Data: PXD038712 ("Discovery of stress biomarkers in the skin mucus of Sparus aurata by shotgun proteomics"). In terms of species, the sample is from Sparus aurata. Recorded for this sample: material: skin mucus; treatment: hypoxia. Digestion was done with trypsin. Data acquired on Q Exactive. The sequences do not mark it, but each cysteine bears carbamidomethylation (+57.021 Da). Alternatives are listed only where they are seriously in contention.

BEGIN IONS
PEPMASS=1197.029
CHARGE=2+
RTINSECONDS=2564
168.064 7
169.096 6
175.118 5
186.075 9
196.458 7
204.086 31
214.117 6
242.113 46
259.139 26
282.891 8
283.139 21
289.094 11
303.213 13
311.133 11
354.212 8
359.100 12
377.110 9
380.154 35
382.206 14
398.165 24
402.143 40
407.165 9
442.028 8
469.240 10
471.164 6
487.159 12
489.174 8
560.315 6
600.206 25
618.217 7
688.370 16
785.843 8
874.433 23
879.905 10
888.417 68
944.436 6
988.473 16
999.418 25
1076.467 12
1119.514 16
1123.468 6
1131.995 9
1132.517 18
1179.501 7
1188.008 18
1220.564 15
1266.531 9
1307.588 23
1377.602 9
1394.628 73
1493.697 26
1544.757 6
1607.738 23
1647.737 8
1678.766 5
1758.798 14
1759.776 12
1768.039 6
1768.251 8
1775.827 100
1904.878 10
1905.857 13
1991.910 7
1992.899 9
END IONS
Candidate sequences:
#1 (ac)-AQCSEPANVSSTMNGEQQERK (almost certain)
Mods: acetylation on the N-terminus
Molecular formula: C93H153N31O39S2
Calculated mass: 2392.0383 Da
Intensity explained: 71%
From protein: GDP-mannose 4,6 dehydratase (GMDS, A0A671VY07)
Location: 2-22
Organism: Sparus aurata
Neutral mass: 2392.043 Da
Residues the ladder does not order: A1-Q2, G15-E16, Q18-E19, R20-K21
Annotated peaks: y16 at 1775.83, y12 at 1394.63, y16++ at 888.42, b2 at 242.11, b3 at 402.14, y13 at 1493.70, b5-H2O at 600.21, b9 at 999.42, y11 at 1307.59, y14 at 1607.74, y7 at 874.43, PAN internal at 283.14, precursor-H2O++ at 1188.01, y8 at 988.47, y9 at 1119.51, y5 at 688.37, y10 at 1220.56, y16-NH3 at 1758.80, PANV internal at 382.21, y2 at 303.21, CSE-H2O internal at 359.10, y19++ at 1076.47, QC internal at 289.09, PANVS internal at 469.24, y17 at 1904.88, y16-NH3++ at 879.91, y18 isotope at 1992.90, CSE internal at 377.11, y20-NH3++ at 1132.00, y12-NH3 at 1377.60, b4 at 489.17, y18 at 1991.91, b5 at 618.22, y4 at 560.32, b4-H2O at 471.16, PA internal at 169.10, a2 at 214.12, y15 at 1678.77